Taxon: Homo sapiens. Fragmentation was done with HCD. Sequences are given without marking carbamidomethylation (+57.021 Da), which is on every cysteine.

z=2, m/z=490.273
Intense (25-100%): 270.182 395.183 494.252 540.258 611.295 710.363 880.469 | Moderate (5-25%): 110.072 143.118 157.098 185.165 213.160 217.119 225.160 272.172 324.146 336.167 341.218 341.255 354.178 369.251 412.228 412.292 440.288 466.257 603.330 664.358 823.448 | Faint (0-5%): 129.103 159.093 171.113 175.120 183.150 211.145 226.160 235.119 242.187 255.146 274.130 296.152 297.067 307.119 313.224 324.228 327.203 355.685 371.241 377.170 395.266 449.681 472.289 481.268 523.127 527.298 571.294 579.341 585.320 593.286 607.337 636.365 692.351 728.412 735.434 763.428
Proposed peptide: VGIVAWHPT
Reliability: confident
Lower-ranked matches: -
Mods: none | Theoretical neutral mass: 978.5287 Da | Matched intensity: 85% | Bonds covered: 7 of 8 | From protein: Coronin-1C (CORO1C, Q9ULV4) | Location: 133-141 | Taxon: Homo sapiens
Identified fragments: 110.072 imm. H; 129.103 a2; 143.118 internal GI-CO; 157.098 b2; 159.093 imm. W; 171.113 internal GI; 185.165 internal IV-CO; 213.160 internal IV; 217.119 y2; 235.119 internal HP; 242.187 a3; 270.182 b3; 296.152 internal WH-CO; 324.146 internal WH; 336.167 y3-H2O; 341.218 internal GIVA; 341.255 a4; 354.178 y3; 355.685 y6^2; 369.251 b4; 395.183 internal AWH; 412.228 y7^2; 412.292 a5; 440.288 b5; 481.268 p-H2O^2; 494.252 internal VAWH; 540.258 y4; 593.286 y5-H2O; 611.295 y5; 692.351 y6-H2O; 710.363 y6; 735.434 a7; 763.428 b7; 823.448 y7; 880.469 y8